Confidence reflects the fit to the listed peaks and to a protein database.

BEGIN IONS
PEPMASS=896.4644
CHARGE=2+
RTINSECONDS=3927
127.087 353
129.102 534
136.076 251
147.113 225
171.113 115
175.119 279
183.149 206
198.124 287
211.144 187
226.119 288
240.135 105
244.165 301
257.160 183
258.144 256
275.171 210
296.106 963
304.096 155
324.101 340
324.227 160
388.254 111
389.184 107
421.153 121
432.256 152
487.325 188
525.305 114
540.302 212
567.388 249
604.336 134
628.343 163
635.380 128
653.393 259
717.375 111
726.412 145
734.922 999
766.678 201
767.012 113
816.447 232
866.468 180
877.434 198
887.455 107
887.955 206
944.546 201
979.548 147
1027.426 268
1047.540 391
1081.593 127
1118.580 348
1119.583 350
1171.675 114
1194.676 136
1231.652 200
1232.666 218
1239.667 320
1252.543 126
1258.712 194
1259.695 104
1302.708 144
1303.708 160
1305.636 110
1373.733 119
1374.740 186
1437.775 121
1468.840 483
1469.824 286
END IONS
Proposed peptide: C(+57.02)YPLSNLKVDDVLQK
Match confidence: 90%
Modifications: carbamidomethylation on C1
Theoretical neutral mass: 1790.9237 Da
Bond coverage: 11 of 14
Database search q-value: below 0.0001
Source protein: NADH dehydrogenase [ubiquinone] 1 alpha subcomplex subunit 2 (100117608, A0A7M6UVE9)
Species: Nasonia vitripennis
Neutral mass: 1790.914 Da
Peak identities: 147.113 = y1 | 275.171 = y2 | 388.254 = y3 | 487.325 = y4 | 717.375 = y6 | 816.447 = y7 | 944.546 = y8 | 1171.675 = y10 | 1258.712 = y11 | 1468.840 = y13 | 734.922 = y13²⁺ | 324.101 = b2 | 421.153 = b3 | 1305.636 = b11 | 129.102 = y1-H2O | 257.160 = y2-H2O | 258.144 = y2-NH3 | 726.412 = y13-NH3²⁺ | 296.106 = a2 | 887.455 = parent-H2O²⁺ | 887.955 = parent-NH3²⁺ | 525.305 = int(PLSNL) | 136.076 = imm. Y

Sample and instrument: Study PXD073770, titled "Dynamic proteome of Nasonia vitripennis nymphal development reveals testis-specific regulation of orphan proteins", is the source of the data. Sample source (organism): Nasonia vitripennis. Enzymatic digestion was performed using trypsin. Instrument = Q Exactive HF.